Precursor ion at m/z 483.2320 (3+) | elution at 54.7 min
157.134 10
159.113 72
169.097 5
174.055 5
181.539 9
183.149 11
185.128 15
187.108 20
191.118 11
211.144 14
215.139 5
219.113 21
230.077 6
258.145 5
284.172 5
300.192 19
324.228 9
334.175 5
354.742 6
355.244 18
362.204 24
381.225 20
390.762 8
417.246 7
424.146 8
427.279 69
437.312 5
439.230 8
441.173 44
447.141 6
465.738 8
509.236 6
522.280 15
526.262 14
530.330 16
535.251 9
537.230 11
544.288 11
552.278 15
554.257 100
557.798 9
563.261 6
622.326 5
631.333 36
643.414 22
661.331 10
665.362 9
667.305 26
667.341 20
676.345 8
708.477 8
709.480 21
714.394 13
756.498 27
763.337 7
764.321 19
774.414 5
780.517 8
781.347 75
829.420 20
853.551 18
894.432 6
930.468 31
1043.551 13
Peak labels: 362.204 y3 +SQK | 552.278 y4 +W[+3.9949] | 667.305 y5 +D | 781.347 y6 +N | 894.432 y7 +L | 441.173 b4 | 554.257 b5 +L | 667.341 b6 +L | 258.145 y2-NH3 | 535.251 y4-NH3 | 763.337 y6-H2O | 764.321 y6-NH3 | 424.146 b4-NH3 | 537.230 b5-NH3 | 526.262 a5 | 439.230 int(PNNL)
Interpretation: DPNNLLNDW[+3.9949]SQK (prob. 90%)
Molecular formula: C61H94N18O23 | Calculated monoisotopic mass: 1446.6739 Da | Precursor mass error: +0.2 ppm | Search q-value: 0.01 | Protein match: 26S proteasome non-ATPase regulatory subunit 12 (PSMD12, O00232) | Taxon: Homo sapiens | Observed mass: 1446.674 Da | Residues whose order the peaks leave open: D1-N4, S10-K12

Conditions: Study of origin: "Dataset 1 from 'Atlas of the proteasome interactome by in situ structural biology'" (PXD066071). The biological source of the sample is Homo sapiens. Sample conditions: treatment: in situ SDA crosslinking with UV; fraction: SEC fraction 10. Digestion: trypsin. Which instrument? Orbitrap Eclipse.